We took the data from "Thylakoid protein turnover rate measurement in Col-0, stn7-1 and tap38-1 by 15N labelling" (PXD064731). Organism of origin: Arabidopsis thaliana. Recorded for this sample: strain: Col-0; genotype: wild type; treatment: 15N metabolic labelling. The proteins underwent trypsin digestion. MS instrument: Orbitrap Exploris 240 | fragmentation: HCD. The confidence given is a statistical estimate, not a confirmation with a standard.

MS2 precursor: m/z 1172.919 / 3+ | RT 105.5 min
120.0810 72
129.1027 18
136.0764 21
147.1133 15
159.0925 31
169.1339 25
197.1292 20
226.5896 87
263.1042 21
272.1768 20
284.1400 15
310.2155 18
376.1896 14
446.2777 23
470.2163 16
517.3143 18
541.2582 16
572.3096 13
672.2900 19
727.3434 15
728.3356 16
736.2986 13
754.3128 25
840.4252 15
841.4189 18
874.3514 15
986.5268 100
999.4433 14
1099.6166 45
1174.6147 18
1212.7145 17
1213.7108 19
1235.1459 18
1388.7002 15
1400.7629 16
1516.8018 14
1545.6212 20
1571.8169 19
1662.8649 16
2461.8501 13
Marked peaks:
ion	m/z
F immonium	120.0810
y1-H2O	129.1027
y1	147.1133
W immonium	159.0925
internal PV-CO	169.1339
internal PV	197.1292
internal FD	263.1042
a2	272.1768
internal PW	284.1400
internal PVL	310.2155
internal LFD	376.1896
y3	446.2777
internal PWW	470.2163
y4	517.3143
internal PWWA	541.2582
internal PVLFD	572.3096
b5	672.2900
internal PWWAWI	840.4252
y7	986.5268
b8	999.4433
y8	1099.6166
y9	1212.7145
y9 isotope	1213.7108
y11	1400.7629
b13	1545.6212
y13	1662.8649
Assignment: WLEENPETTSNDEPVLFDTSIIPWWAWIK (confidence 90%)
Chemical formula: C166H234N36O49
Theoretical neutral mass: 3515.6925 Da
Matched intensity: 67%
Residues the ladder does not order: W1-N5, P6-T8, T9-E13, P14-L16, F17-D18, T19-S20, P23-W25, W27-I28